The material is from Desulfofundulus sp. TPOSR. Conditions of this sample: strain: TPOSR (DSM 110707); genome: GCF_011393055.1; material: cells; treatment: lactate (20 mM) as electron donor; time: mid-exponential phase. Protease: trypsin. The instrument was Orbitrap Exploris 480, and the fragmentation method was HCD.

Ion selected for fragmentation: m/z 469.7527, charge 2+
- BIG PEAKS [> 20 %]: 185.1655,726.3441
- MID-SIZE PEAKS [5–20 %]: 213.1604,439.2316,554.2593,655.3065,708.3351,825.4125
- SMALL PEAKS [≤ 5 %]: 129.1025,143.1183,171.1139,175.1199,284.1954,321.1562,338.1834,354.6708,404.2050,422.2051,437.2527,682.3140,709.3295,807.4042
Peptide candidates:
* LVATDTYR [confident]
Molecular formula: C41H67N11O14 | Error: +4.2 ppm | Bonds covered: 7 of 7 | Source protein: Beta sliding clamp (SAMN02745219_00792, A0A1M6D1A6) | Measured neutral mass: 937.491 Da | Order taken from the database: none
Fragment annotation:
175.1199: y1
338.1834: y2
439.2316: y3
554.2593: y4
655.3065: y5
726.3441: y6
825.4125: y7
213.1604: b2
284.1954: b3
321.1562: y2-NH3
422.2051: y3-NH3
708.3351: y6-H2O
354.6708: y6-H2O²⁺
807.4042: y7-H2O
404.2050: y7-H2O²⁺
185.1655: a2
143.1183: int VA-CO
171.1139: int VA